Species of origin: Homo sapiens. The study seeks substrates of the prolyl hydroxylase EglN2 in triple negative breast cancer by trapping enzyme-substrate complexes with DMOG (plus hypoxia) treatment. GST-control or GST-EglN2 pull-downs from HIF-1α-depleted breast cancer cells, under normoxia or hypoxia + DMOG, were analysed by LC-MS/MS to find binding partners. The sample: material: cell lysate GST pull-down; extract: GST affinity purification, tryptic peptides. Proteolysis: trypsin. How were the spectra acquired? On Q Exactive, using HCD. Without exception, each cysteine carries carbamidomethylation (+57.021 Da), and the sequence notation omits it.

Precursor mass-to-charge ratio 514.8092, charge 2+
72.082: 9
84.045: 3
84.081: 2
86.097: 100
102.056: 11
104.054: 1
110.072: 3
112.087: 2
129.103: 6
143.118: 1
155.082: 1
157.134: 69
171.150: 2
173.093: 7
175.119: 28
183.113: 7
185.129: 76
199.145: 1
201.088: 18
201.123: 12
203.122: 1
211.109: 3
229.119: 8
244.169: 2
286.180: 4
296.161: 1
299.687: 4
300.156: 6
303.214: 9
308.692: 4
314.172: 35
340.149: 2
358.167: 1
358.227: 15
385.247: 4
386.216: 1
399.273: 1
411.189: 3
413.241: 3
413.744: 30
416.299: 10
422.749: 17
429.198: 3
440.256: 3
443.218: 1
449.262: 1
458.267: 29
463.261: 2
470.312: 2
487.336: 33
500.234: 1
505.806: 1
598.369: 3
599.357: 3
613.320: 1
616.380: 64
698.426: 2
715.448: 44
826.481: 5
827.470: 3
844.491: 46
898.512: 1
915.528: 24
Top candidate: LAEVEALKR (prob. 99%)
Elemental formula: C45H81N13O14
Monoisotopic mass: 1027.6026 Da
Precursor error: +1.2 ppm
Intensity explained: 95%
From protein: Prolyl hydroxylase EGLN2 (EGLN2, Q96KS0)
Residues: 207-215
Taxon: Homo sapiens
Measured neutral mass: 1027.604 Da
Order taken from the database: none
Fragment annotation:
- 72.082: immonium V
- 84.045: immonium E-H2O
- 84.081: immonium K-NH3
- 86.097: immonium L/I
- 102.056: immonium E
- 112.087: immonium R-NH3
- 157.134: a2
- 173.093: internal-AE-CO
- 175.119: y1
- 185.129: b2
- 201.088: internal-AE
- 201.123: internal-EV-CO
- 211.109: internal-EV-H2O
- 229.119: internal-EV
- 244.169: y4++
- 286.180: a3
- 296.161: b3-H2O
- 299.687: y5-H2O++
- 300.156: internal-AEV
- 303.214: y2
- 308.692: y5++
- 314.172: b3
- 358.227: y6++
- 385.247: a4
- 399.273: y3-NH3
- 413.241: b4
- 413.744: y7-H2O++
- 416.299: y3
- 422.749: y7++
- 429.198: internal-AEVE
- 449.262: y8-H2O++
- 458.267: y8++
- 470.312: y4-NH3
- 487.336: y4
- 505.806: prec-H2O++
- 598.369: y5-H2O
- 599.357: y5-NH3
- 613.320: b6
- 616.380: y5
- 698.426: y6-NH3
- 715.448: y6
- 826.481: y7-H2O
- 827.470: y7-NH3
- 844.491: y7
- 915.528: y8